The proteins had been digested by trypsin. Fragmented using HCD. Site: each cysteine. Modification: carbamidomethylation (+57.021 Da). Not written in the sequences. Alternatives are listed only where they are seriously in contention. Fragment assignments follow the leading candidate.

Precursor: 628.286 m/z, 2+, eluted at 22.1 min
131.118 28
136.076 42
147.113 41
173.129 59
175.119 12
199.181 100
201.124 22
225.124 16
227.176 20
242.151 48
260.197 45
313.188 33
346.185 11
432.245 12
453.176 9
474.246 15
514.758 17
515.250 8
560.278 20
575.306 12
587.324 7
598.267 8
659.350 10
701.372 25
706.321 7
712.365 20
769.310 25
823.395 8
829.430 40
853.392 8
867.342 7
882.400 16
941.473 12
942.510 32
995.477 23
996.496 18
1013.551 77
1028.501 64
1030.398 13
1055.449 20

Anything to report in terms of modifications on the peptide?
The answer is no.

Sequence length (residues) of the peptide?
Residues: 11.

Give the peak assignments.
m/z 147.113: y1
m/z 432.245: y4
m/z 706.321: y6
m/z 853.392: y7
m/z 1055.449: y9
m/z 201.124: b2
m/z 173.129: a2

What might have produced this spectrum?
#1 SLSDFCNPTSK (near certain, 99%)
Likely interfering peptide: LQALQNIQGNR (2+), giving y1 175.119, b2 242.151, b3 313.188, y3 346.185, y4 474.246, y5 587.324, y6 701.372, y7 829.430, y8 942.510, y9 1013.551